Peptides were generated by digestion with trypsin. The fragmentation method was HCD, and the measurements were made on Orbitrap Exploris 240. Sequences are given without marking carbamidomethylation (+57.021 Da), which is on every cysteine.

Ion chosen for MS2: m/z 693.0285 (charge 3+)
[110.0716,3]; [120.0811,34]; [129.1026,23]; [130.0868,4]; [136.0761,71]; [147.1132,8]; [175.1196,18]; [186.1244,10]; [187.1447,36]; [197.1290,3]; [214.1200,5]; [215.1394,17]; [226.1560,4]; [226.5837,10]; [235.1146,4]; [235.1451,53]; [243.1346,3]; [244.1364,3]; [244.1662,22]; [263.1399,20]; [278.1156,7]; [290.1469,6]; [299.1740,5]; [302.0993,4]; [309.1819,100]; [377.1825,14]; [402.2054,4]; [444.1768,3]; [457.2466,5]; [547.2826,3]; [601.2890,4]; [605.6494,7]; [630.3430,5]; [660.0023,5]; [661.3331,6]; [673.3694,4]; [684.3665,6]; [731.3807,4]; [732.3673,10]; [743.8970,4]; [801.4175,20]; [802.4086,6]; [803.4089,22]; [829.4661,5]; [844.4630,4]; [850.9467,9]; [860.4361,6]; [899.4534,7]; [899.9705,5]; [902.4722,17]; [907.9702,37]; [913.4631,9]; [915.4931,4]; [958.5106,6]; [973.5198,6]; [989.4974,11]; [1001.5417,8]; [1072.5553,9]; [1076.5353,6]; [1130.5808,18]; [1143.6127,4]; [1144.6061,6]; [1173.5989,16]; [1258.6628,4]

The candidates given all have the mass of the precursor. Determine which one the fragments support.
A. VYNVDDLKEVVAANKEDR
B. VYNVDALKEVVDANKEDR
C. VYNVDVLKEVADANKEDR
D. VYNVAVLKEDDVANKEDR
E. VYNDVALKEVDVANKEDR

A fits best. Count the b and y ions that match: 19 for A, 12 for B, 12 for C, 11 for D and 11 for E.

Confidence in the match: 99%
Fragment assignments:
m/z 136.0761: Imm-Y
m/z 175.1196: y1
m/z 186.1244: int. NV-CO
m/z 214.1200: int. NV
m/z 235.1451: a2
m/z 263.1399: b2
m/z 278.1156: int. YN
m/z 290.1469: y2
m/z 377.1825: b3
m/z 402.2054: y7++
m/z 444.1768: int. NVDD
m/z 547.2826: y4
m/z 605.6494: y16+++
m/z 660.0023: y17+++
m/z 661.3331: y5
m/z 732.3673: y6
m/z 743.8970: y13++
m/z 801.4175: y14++
m/z 803.4089: y7
m/z 850.9467: y15++
m/z 899.4534: y16-NH3++
m/z 902.4722: y8
m/z 907.9702: y16++
m/z 989.4974: y17++
m/z 1001.5417: y9
m/z 1076.5353: b9
m/z 1130.5808: y10
m/z 1258.6628: y11